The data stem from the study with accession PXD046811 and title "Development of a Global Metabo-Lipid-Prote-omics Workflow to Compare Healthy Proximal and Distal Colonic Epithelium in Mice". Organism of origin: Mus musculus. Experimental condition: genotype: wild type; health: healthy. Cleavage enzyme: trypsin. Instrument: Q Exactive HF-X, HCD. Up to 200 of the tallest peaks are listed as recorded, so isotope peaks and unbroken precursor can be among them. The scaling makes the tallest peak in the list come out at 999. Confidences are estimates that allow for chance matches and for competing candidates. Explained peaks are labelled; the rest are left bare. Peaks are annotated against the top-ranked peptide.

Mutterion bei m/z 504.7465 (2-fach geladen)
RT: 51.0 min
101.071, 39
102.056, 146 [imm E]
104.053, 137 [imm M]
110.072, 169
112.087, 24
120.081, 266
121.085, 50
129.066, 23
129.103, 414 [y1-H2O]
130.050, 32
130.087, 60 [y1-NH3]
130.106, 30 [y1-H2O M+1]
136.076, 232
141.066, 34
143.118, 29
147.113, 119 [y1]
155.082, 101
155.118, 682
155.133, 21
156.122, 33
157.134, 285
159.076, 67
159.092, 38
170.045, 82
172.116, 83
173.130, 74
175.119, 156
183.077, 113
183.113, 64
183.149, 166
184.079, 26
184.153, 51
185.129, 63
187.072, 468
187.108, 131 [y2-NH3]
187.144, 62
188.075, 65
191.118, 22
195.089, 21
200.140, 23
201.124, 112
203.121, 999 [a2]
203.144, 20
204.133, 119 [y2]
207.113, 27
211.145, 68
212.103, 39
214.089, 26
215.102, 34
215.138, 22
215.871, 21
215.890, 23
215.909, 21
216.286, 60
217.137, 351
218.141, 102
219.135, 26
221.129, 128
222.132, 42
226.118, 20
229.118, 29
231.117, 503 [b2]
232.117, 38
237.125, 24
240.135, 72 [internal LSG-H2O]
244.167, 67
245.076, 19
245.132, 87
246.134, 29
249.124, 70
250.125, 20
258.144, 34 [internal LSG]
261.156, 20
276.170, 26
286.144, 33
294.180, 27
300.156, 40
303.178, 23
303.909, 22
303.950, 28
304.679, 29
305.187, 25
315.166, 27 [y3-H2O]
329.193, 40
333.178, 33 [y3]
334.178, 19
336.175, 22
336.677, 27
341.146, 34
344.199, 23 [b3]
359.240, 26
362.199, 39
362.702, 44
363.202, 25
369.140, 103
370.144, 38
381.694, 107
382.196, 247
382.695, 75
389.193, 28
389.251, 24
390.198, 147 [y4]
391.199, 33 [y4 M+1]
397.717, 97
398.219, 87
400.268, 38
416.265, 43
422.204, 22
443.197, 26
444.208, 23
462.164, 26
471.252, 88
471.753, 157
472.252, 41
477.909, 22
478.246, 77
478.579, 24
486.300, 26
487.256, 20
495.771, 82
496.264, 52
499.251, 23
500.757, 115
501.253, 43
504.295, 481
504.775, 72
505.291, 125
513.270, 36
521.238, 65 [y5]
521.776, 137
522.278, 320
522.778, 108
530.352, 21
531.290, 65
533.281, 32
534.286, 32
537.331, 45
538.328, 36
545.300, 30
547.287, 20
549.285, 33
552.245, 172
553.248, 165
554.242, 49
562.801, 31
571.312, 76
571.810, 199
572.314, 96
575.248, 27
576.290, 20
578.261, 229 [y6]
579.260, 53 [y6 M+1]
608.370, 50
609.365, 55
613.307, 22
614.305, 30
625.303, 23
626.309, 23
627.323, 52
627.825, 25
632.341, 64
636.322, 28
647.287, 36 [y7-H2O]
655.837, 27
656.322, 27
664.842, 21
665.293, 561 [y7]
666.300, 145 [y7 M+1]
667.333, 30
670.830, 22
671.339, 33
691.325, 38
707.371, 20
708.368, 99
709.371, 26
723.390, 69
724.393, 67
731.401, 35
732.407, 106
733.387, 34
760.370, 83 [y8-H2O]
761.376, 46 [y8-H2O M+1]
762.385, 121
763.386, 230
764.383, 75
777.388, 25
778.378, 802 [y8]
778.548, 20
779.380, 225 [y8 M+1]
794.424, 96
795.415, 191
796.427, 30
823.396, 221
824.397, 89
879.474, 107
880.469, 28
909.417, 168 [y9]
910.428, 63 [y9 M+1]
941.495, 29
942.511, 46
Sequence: VMLSGMGEGK
Match probability: 99%
Other possibilities: -
Modifications: none
Elemental formula: C41H73N11O14S2
Calculated monoisotopic mass: 1007.4780 Da
Explained intensity: 31%
From protein: Gasdermin-D (Gsdmd, Q9D8T2)
Position in protein: 95-104
Neutral mass: 1007.478 Da